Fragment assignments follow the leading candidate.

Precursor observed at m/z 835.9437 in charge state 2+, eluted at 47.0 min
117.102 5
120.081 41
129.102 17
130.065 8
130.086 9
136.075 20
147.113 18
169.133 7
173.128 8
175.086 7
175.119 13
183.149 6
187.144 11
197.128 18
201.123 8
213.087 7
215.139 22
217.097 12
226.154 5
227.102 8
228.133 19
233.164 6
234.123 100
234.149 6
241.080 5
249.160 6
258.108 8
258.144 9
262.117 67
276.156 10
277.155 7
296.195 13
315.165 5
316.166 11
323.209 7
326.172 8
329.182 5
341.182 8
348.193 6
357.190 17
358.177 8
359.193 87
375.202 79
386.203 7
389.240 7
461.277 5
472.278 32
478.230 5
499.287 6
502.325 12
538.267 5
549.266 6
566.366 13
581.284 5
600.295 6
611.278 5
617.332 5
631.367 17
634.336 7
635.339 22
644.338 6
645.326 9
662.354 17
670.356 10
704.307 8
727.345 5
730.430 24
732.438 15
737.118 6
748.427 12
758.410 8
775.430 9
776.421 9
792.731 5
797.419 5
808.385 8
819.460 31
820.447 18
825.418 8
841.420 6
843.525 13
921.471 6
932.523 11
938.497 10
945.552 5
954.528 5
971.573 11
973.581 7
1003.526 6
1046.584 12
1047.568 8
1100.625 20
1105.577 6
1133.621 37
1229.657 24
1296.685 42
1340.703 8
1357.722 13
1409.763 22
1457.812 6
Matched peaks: y1 = 147.113, y3 = 359.193, y4 = 472.278, y5 = 635.339, y6 = 748.427, y7 = 819.460, y9 = 1046.584, y10 = 1133.621, y11 = 1296.685, b2 = 262.117, b3 = 375.202, b4 = 538.267, b12 = 1409.763, y1-H2O = 129.102, y1-NH3 = 130.086, y3-H2O = 341.182, y5-H2O = 617.332, b3-H2O = 357.190, b3-NH3 = 358.177, a2 = 234.123, int PD = 213.087, int NI = 228.133, int LY-CO = 249.160, int LY = 277.155, int SNI = 315.165, int LPD = 326.172, int ALY = 348.193, int SNIA = 386.203, int IALY = 461.277, int LYSN = 478.230, immonium F = 120.081, immonium Y = 136.075
Proposed sequence: NFLYSNIALYLPDK (secure)
Modifications: none; Formula: C80H119N17O22; Theoretical neutral mass: 1669.8716 Da; Precursor mass error: +0.8 ppm; Matched intensity: 55%; Bonds covered: 11 of 13; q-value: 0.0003; Measured neutral mass: 1669.873 Da; Order taken from the database: N1-F2, N6-I7
Apparently also in the isolation window: LTVQEEQIVELIEK, 2+, precursor 835.97. Ions: b2 = 215.139, y2 = 276.156, y3 = 389.240, y4 = 502.325, y5 = 631.367, y6 = 730.430, y7 = 843.525, y8 = 971.573, y9 = 1100.625, y10 = 1229.657, y11 = 1357.722

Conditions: Enzyme: trypsin. Measured on Orbitrap Fusion (HCD).